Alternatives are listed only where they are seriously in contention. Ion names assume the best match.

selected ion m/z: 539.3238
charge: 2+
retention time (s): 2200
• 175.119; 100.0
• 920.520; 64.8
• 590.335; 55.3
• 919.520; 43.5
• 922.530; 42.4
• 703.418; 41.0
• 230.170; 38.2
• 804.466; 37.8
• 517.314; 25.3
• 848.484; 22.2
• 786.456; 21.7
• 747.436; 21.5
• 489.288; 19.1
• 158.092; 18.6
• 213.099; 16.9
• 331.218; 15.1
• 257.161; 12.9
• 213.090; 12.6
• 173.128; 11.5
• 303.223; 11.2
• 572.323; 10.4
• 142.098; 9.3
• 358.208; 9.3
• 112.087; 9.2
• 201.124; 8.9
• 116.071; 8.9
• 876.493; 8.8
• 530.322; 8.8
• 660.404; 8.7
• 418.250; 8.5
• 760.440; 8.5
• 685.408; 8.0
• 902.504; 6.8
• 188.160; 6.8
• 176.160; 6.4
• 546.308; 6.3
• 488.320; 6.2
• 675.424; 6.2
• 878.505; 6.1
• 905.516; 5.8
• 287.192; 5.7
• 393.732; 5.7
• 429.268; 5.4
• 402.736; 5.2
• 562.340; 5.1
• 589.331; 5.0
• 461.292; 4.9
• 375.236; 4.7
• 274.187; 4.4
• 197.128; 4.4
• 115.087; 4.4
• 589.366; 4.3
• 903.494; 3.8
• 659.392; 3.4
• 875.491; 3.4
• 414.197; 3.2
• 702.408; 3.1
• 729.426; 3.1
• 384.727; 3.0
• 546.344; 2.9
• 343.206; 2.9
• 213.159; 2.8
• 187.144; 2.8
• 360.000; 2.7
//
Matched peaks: 112.087 (R-NH3 immonium), 158.092 (y1-NH3), 173.128 (internal TV-CO), 175.119 (y1), 201.124 (internal TV), 230.170 (intact tag), 257.161 (y2-NH3), 274.187 (y2), 303.223 (a1), 331.218 (b1), 358.208 (y3-NH3), 375.236 (y3), 418.250 (b2), 461.292 (a3), 488.320 (y4), 489.288 (b3), 530.322 (parent-H2O++), 562.340 (a4), 572.323 (b4-H2O), 589.366 (y5), 590.335 (b4), 660.404 (y6), 675.424 (a5), 685.408 (b5-H2O), 703.418 (b5), 729.426 (y7-H2O), 747.436 (y7), 786.456 (b6-H2O), 804.466 (b6)
Assignment: (tmt)-TSATLTVR [secure]
Theoretical neutral mass: 1076.6393 Da
Intensity explained: 58%
Cleavages seen: 7 of 7
From protein: Obscurin (OBSCN, A0A9L0SKN7)
Order not shown by the fragments: none

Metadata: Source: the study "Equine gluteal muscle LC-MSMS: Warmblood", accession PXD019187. The sample comes from Equus caballus. Snap-frozen gluteal muscle in RIPA buffer; FASP trypsin digest; C18 desalting; TMT10 labelling, pooled; OFFGEL fractionation into 12 fractions; EASY-nLC 1200 C18 nano-LC; Q Exactive HF-X, top 20 HCD. Sample conditions: strain: Warmblood; material: gluteus medius muscle; mixed groups: myofibrillar myopathy and control horses in one TMT10 set; extract: RIPA buffer protein extract, tryptic peptides. The peptides result from digestion with trypsin.